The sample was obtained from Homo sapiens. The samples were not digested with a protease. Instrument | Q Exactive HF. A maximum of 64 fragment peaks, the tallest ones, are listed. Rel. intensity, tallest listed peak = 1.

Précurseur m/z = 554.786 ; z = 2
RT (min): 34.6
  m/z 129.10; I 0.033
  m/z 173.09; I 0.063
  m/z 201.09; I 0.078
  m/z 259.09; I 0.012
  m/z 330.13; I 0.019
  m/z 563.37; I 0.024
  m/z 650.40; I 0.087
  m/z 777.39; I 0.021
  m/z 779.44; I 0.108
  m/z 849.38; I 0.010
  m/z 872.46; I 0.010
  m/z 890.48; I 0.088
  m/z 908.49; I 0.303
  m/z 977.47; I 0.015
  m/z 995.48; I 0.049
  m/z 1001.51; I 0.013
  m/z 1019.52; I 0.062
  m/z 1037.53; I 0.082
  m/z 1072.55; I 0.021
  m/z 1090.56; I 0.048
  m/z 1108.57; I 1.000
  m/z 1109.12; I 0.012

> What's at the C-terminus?
That is leucine or isoleucine (L/I).

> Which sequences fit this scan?
AEEESFRKL - 99%

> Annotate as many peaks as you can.
563.37 y4, 650.40 y5, 779.44 y6, 908.49 y7, 1037.53 y8, 201.09 b2, 330.13 b3, 849.38 b7, 977.47 b8, 890.48 y7-H2O, 1019.52 y8-H2O, 173.09 a2, 1108.57 parent, 259.09 EE internal

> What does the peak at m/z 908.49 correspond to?
m/z 908.49: y7, the last 7 residues (EESFRKL), charge 1+.